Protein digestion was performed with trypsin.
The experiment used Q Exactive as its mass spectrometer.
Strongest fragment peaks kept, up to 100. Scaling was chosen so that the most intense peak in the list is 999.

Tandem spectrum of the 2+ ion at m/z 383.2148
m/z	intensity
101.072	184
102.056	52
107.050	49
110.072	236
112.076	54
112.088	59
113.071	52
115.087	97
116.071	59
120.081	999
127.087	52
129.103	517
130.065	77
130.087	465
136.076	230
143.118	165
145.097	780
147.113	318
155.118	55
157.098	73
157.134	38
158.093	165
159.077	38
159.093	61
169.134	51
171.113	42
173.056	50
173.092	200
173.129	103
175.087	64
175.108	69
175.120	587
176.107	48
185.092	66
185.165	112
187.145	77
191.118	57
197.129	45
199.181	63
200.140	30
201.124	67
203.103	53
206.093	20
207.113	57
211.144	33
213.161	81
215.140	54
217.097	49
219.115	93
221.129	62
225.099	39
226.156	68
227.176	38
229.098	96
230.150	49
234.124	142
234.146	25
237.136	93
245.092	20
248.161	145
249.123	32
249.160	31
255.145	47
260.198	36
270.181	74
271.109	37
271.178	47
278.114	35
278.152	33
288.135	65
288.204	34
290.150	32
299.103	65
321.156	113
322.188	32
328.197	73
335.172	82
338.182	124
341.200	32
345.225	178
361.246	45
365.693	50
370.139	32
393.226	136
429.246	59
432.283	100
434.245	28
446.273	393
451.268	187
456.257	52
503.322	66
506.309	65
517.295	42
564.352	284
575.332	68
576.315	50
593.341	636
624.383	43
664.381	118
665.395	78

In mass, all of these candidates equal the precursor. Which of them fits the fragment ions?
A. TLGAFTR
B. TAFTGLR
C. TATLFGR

Answer B: TAFTGLR. b and y ion matches: 3 for A, 7 for B and 4 for C.

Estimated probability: 0.99
Ions assigned: immonium R-17 (112.088), immonium F (120.081), a2 (145.097), y1-17 (158.093), b2 (173.092), y1 (175.120), y2-17 (271.178), y2 (288.204), y3-17 (328.197), y3 (345.225), y4-17 (429.246), y4 (446.273), y5-18 (575.332), y5-17 (576.315), y5 (593.341), y6 (664.381)